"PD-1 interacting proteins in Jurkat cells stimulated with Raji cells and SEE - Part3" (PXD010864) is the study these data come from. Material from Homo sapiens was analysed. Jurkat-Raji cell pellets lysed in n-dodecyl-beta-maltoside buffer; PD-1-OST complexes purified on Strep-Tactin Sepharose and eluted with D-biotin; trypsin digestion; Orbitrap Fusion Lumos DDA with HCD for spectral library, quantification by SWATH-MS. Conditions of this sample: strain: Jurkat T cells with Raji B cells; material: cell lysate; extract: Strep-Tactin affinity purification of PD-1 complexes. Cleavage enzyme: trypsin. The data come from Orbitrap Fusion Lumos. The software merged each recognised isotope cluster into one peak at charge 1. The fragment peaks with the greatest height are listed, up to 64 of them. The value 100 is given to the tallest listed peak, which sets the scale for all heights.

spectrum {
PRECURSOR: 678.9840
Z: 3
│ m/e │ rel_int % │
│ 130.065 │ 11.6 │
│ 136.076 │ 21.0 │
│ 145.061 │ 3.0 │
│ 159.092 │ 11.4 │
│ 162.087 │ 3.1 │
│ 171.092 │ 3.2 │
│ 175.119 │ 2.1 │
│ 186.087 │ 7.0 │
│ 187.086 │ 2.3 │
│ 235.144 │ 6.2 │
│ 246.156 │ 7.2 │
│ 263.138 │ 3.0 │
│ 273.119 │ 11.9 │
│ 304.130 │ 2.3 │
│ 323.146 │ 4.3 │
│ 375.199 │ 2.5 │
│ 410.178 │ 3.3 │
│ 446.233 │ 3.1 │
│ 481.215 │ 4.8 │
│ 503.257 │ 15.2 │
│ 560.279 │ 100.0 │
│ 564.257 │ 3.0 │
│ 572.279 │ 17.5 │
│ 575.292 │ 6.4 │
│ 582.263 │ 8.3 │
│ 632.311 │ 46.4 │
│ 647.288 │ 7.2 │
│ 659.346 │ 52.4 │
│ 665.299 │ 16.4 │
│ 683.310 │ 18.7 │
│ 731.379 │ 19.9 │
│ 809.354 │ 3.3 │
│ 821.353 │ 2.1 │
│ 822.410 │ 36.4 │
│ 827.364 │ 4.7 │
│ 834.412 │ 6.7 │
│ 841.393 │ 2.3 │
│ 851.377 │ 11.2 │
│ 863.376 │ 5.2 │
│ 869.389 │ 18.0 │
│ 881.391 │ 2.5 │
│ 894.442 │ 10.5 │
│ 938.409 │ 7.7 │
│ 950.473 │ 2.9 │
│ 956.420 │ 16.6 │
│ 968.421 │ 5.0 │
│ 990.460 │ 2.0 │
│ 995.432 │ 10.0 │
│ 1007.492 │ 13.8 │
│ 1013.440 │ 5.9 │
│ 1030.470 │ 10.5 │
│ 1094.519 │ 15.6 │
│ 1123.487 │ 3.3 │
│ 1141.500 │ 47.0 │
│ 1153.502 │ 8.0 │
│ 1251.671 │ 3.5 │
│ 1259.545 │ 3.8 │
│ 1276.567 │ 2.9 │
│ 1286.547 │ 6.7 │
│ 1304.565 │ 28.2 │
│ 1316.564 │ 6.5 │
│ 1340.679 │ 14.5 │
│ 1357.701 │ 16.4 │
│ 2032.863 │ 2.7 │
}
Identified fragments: 575.292 [y4], 632.311 [y5], 731.379 [y6], 1094.519 [y9], 968.421 [y15^2], 263.138 [b2], 1304.565 [b10], 1286.547 [b10-18], 235.144 [a2], 1276.567 [a10], 560.279 [internal PEHPV], 136.076 [imm. Y], 159.092 [imm. W]
Assignment: VYYTM[Carbamidomethyl]EPEHPVGNWQK [20%]; or VYYTMEPEH[Carbamidomethyl]PVGNWQK [10%]
Same sequence; the site is what is uncertain.
Precursor neutral mass: 2033.930 Da